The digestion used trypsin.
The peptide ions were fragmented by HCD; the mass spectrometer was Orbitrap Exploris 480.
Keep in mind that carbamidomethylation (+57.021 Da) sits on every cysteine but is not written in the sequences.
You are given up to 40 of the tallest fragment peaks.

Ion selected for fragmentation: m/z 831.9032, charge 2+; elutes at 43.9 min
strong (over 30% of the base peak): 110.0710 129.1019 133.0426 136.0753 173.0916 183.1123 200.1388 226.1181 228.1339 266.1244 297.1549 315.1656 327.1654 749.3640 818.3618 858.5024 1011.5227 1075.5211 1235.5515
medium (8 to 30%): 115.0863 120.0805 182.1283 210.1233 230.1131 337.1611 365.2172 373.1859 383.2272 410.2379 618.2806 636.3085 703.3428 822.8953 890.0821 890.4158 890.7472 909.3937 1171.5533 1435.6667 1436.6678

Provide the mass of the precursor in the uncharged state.
A neutral mass of 1661.792 Da follows from (m/z − 1.00728) × 2.

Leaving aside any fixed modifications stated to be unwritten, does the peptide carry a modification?
Yes. The peptide carries the following: oxidation on M11.

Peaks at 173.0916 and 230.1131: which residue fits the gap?
Delta = 57.0215; match: glycine (G) (residue mass 57.0215).

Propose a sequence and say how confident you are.
QVSICPFQKTM(+15.99)PGPG (confidence 0.99)

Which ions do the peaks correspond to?
immonium F (120.0805) | immonium C(cam) (133.0426) | y2 (173.0916) | a2 (200.1388) | b2-H2O (210.1233) | b2 (228.1339) | y3 (230.1131) | b3-H2O (297.1549) | b3 (315.1656) | y4 (327.1654) | PFQ internal (373.1859) | b4-H2O (410.2379) | y11++ (618.2806) | y7 (703.3428) | PFQKTM(+15.99) internal (749.3640) | prec-H2O++ (822.8953) | y10-CH4SO (1011.5227) | y10 (1075.5211) | y11-CH4SO (1171.5533) | y11 (1235.5515) | y13 (1435.6667) | y13 isotope (1436.6678)

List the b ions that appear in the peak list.
b2 and b3.

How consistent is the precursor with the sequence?
Against the calculated m/z of 831.9026, the error is +0.8 ppm.

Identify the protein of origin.
Napin embryo-specific (P09893, Brassica napus), residues 170 to 184 (shared; other genes: 3).